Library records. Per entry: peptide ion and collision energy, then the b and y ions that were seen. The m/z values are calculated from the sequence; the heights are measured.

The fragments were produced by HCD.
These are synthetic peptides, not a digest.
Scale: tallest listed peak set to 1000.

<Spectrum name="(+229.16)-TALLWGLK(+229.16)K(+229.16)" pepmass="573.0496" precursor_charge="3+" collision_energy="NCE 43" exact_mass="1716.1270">
<mz>331.218 367.270 376.276 402.255 423.812 452.323 515.339 545.363 601.905 628.423 658.447 693.966 733.534 814.502 846.618 871.524 903.639 984.608 1089.719 1202.802</mz>
<intensity>470 30 510 900 30 80 1000 160 80 530 30 40 110 120 40 230 260 70 150 80</intensity>
<annotation>"b1" "y2 2+" "y1" "b2" "y3 2+" "y4 2+" "b3" "y5 2+" "y6 2+" "b4" "y7 2+" "y8 2+" "y2" "b5" "y3" "b6" "y4" "b7" "y5" "y6"</annotation>
</Spectrum>

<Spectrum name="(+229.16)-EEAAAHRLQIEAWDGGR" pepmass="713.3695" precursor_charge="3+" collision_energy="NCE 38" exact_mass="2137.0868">
<mz>175.119 232.140 289.162 359.213 404.189 419.716 488.255 497.767 554.309 559.292 590.268 618.338 630.330 661.305 674.880 701.367 739.402 774.920 790.348 825.927 838.426 890.448 903.432 925.473 1031.490 1144.575</mz>
<intensity>350 30 1000 150 60 30 220 30 60 290 30 100 420 110 20 360 130 30 60 20 80 30 70 40 70 90</intensity>
<annotation>"y1" "y2" "y3" "b1" "y4" "b6 2+" "b2" "b7 2+" "b8 2+" "b3" "y5" "b9 2+" "b4" "y6" "b10 2+" "b5" "b11 2+" "b12 2+" "y7" "y15 2+" "b6" "y16 2+" "y8" "b14 2+" "y9" "y10"</annotation>
</Spectrum>

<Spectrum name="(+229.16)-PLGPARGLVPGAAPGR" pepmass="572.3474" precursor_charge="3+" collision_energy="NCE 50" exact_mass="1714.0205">
<mz>165.100 175.119 232.140 236.137 313.174 327.223 329.193 400.230 411.263 419.251 439.774 440.307 471.267 496.316 497.328 528.289 545.850 561.331 594.381 622.887 625.342 658.406 665.418 724.410 837.494 894.516 991.625</mz>
<intensity>22 1000 54 22 152 33 413 120 87 22 65 380 120 152 728 283 87 22 87 109 728 22 174 130 76 196 33</intensity>
<annotation>"y3 2+" "y1" "y2" "y5 2+" "y7 2+" "b1" "y3" "y4" "b6 2+" "y9 2+" "b7 2+" "b2" "y5" "b8 2+" "b3" "y6" "b9 2+" "y12 2+" "b4" "b11 2+" "y7" "b12 2+" "b5" "y8" "y9" "y10" "b8"</annotation>
</Spectrum>

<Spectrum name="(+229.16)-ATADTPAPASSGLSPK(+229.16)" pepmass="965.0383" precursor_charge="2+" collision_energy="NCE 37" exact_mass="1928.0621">
<mz>301.207 376.276 402.255 473.328 536.814 560.361 588.319 673.445 689.367 730.466 786.419 817.498 857.457 904.530 975.567 1025.547 1072.620 1112.578 1143.657 1199.611 1240.710 1256.632 1341.758 1369.716 1456.748</mz>
<intensity>210 160 180 910 30 320 1000 50 330 90 60 80 230 90 20 40 230 30 30 10 140 30 90 30 50</intensity>
<annotation>"b1" "y1" "b2" "y2" "y9 2+" "y3" "b4" "y4" "b5" "y5" "b6" "y6" "b7" "y7" "y8" "b9" "y9" "b10" "y10" "b11" "y11" "b12" "y12" "b13" "b14"</annotation>
</Spectrum>

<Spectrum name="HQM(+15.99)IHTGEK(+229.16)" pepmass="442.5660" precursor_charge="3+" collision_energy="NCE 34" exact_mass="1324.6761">
<mz>266.125 332.155 376.276 400.727 413.160 505.318 526.244 562.340 663.387 800.446</mz>
<intensity>310 140 550 150 170 290 230 1000 810 120</intensity>
<annotation>"b2" "b5 2+" "y1" "y5 2+" "b3" "y2" "b4" "y3" "y4" "y5"</annotation>
</Spectrum>

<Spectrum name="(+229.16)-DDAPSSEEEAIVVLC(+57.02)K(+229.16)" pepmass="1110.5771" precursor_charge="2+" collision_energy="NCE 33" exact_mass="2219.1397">
<mz>345.197 376.276 460.224 531.261 536.306 628.314 649.390 715.346 748.459 802.378 847.527 931.421 960.611 1031.648 1060.463 1160.691 1189.506 1260.543 1289.734 1373.627 1418.776 1472.695 1505.808 1571.764 1592.840 1684.848 1689.893 1760.930</mz>
<intensity>180 210 1000 470 340 30 420 70 330 60 270 140 130 110 100 70 170 220 70 180 20 140 30 90 30 40 120 60</intensity>
<annotation>"b1" "y1" "b2" "b3" "y2" "b4" "y3" "b5" "y4" "b6" "y5" "b7" "y6" "y7" "b8" "y8" "b9" "b10" "y9" "b11" "y10" "b12" "y11" "b13" "y12" "b14" "y13" "y14"</annotation>
</Spectrum>

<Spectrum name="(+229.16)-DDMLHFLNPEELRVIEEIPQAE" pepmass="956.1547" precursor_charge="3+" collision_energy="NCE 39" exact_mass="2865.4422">
<mz>148.060 219.098 345.197 347.156 421.207 444.209 460.224 494.742 551.284 591.265 608.305 704.349 721.353 785.874 841.408 842.416 920.467 970.001 988.476 1026.543 1091.064 1101.560 1155.586 1183.632 1212.128 1215.603 1296.716 1651.854</mz>
<intensity>160 60 110 60 620 380 600 200 50 560 190 1000 30 30 330 130 70 40 120 40 160 80 230 20 40 110 30 40</intensity>
<annotation>"y1" "y2" "b1" "y3" "b5 2+" "y4" "b2" "b6 2+" "b7 2+" "b3" "b8 2+" "b4" "b10 2+" "b11 2+" "b5" "b12 2+" "b13 2+" "b14 2+" "b6" "b15 2+" "b16 2+" "b7" "b17 2+" "y10" "b18 2+" "b8" "y11" "y14"</annotation>
</Spectrum>

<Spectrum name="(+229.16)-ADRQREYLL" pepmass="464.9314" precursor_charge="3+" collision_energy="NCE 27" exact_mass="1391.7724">
<mz>132.102 245.186 286.671 301.207 350.701 408.249 416.234 428.751 489.280 493.272 574.804 631.346 821.452</mz>
<intensity>466 137 247 27 41 41 507 123 1000 123 110 137 55</intensity>
<annotation>"y1" "y2" "b3 2+" "b1" "b4 2+" "y3" "b2" "b5 2+" "y7 2+" "b6 2+" "b7 2+" "b8 2+" "y6"</annotation>
</Spectrum>

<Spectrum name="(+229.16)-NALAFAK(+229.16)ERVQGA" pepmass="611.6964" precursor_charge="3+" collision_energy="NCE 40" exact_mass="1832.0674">
<mz>147.076 275.135 344.213 415.250 508.806 528.334 530.305 544.325 587.871 599.371 617.859 652.392 653.377 659.347 709.919 745.438 746.440 779.977 817.477 1016.605 1087.642 1234.711 1305.748 1418.832</mz>
<intensity>130 80 590 950 50 790 350 120 410 1000 220 400 390 140 390 350 420 90 150 120 170 180 180 40</intensity>
<annotation>"y2" "y3" "b1" "b2" "y7 2+" "b3" "y5" "y8 2+" "b7 2+" "b4" "y9 2+" "b8 2+" "y10 2+" "y6" "y11 2+" "y12 2+" "b5" "b10 2+" "b6" "y7" "y8" "y9" "y10" "y11"</annotation>
</Spectrum>

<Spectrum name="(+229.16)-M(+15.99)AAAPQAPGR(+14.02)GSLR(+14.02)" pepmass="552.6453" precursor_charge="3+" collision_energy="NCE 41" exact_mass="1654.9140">
<mz>189.135 302.219 337.209 385.735 389.251 421.254 446.272 448.243 485.283 519.280 533.809 569.328 590.317 604.847 640.365 770.463 815.428 1066.612</mz>
<intensity>730 40 20 150 50 60 270 100 30 200 420 200 530 400 1000 50 40 60</intensity>
<annotation>"y1" "y2" "y6 2+" "y7 2+" "y3" "y8 2+" "y4" "b2" "y9 2+" "b3" "y10 2+" "y11 2+" "b4" "y12 2+" "y13 2+" "y7" "b6" "y10"</annotation>
</Spectrum>

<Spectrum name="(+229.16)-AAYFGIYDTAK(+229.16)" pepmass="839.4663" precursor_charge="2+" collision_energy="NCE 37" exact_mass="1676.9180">
<mz>301.207 372.244 376.276 447.313 535.308 548.361 663.387 682.376 739.398 826.451 852.482 939.535 996.556 1015.545 1130.572 1143.625 1231.620 1302.657 1306.688 1377.725</mz>
<intensity>730 1000 580 310 810 780 250 360 680 370 300 80 240 90 300 170 60 30 90 80</intensity>
<annotation>"b1" "b2" "y1" "y2" "b3" "y3" "y4" "b4" "b5" "y5" "b6" "y6" "y7" "b7" "b8" "y8" "b9" "b10" "y9" "y10"</annotation>
</Spectrum>